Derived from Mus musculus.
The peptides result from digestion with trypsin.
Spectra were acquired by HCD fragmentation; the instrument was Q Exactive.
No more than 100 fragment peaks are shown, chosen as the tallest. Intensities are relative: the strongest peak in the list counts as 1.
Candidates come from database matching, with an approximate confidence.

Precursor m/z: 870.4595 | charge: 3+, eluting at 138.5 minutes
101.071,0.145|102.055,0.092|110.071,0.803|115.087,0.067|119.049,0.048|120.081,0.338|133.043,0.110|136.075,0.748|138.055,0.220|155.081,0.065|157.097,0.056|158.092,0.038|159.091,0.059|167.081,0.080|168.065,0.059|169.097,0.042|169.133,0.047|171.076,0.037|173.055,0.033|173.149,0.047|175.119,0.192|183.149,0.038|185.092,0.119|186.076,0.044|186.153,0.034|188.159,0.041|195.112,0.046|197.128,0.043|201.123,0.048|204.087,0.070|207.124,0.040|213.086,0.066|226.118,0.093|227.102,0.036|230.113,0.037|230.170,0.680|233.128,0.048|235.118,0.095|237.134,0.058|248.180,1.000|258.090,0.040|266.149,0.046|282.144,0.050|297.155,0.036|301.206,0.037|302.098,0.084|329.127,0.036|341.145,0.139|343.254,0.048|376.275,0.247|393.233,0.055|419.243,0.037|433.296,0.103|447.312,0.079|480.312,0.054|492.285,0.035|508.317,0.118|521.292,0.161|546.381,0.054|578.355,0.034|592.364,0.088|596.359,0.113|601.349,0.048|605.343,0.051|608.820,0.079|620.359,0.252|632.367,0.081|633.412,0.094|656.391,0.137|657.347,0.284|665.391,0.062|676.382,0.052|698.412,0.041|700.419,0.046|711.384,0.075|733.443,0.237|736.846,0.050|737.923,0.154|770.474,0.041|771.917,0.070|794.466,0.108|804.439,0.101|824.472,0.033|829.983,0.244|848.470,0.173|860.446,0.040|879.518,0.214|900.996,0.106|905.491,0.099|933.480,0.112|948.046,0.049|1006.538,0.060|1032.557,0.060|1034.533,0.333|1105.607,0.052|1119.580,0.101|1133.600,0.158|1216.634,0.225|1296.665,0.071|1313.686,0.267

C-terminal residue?
R (arginine).

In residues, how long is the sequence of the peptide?
21 residues.

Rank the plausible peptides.
(+229.16)-YQVLDGEVYPPSVEQASVLMR (90%)

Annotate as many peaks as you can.
175.119 = y(1) +R; 419.243 = y(3) +LM; 605.343 = y(5) +SV; 676.382 = y(6) +A; 804.439 = y(7) +Q; 933.480 = y(8) +E; 1032.557 = y(9) +V; 1119.580 = y(10) +S; 1216.634 = y(11) +P; 608.820 = y(11)++; 1313.686 = y(12) +P; 657.347 = y(12)++; 393.233 = b(1) +(+229.16)-Y; 521.292 = b(2) +Q; 620.359 = b(3) +V; 733.443 = b(4) +L; 848.470 = b(5) +D; 905.491 = b(6) +G; 1034.533 = b(7) +E; 1133.600 = b(8) +V; 1296.665 = b(9) +Y; 158.092 = y(1)-NH3; 592.364 = a(3); 1006.538 = a(7); 1105.607 = a(8); 282.144 = internal-PPS; 302.098 = internal-DGE; 101.071 = imm(Q); 102.055 = imm(E); 136.075 = imm(Y); 230.170 = intact tag